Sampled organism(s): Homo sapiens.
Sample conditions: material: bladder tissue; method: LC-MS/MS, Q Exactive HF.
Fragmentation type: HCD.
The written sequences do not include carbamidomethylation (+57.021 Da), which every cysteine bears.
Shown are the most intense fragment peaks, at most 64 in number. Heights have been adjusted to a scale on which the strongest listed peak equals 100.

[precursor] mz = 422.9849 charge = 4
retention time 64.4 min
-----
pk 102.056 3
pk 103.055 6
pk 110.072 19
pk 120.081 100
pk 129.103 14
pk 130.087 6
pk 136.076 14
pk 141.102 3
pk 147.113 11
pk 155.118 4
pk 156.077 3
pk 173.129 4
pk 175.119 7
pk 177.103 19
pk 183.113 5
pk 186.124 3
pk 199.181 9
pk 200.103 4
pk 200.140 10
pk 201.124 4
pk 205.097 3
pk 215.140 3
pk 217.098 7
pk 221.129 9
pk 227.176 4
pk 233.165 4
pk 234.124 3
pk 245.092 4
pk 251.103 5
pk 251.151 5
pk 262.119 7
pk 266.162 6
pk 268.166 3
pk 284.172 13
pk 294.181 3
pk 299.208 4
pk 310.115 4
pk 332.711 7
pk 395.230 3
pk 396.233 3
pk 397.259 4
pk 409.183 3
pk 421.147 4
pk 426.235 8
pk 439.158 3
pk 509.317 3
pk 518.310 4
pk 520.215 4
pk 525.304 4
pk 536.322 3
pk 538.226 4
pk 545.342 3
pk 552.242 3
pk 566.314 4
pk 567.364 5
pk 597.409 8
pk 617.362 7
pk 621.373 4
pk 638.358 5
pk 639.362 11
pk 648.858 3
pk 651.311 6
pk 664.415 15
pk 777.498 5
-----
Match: FNIEDGHVLPGLIHK
Est. probability: 99%
Formula: C78H121N21O21; Calculated mass: 1687.9046 Da; Precursor error: +3.5 ppm; Explained intensity: 55%; Source protein: GDP-L-fucose synthase (GFUS, Q13630); Order not fixed by the main ion series: F1-N2, I3-V8, G11-L12
Interpreted peaks:
- 147.113: y1+
- 284.172: y2+
- 397.259: y3+
- 567.364: y5+
- 664.415: y6+
- 332.711: y6++
- 777.498: y7+
- 262.119: b2+
- 129.103: y1-H2O+
- 130.087: y1-NH3+
- 266.162: y2-H2O+
- 648.858: y12-H2O++
- 245.092: b2-NH3+
- 234.124: a2+
- 199.181: internal LI-CO
- 227.176: internal LI
- 251.151: internal IH
- 268.166: internal LPG
- 310.115: internal DGH
- 409.183: internal DGHV
- 439.158: internal EDGH
- 518.310: internal PGLIH
- 102.056: imm. E
- 110.072: imm. H
- 120.081: imm. F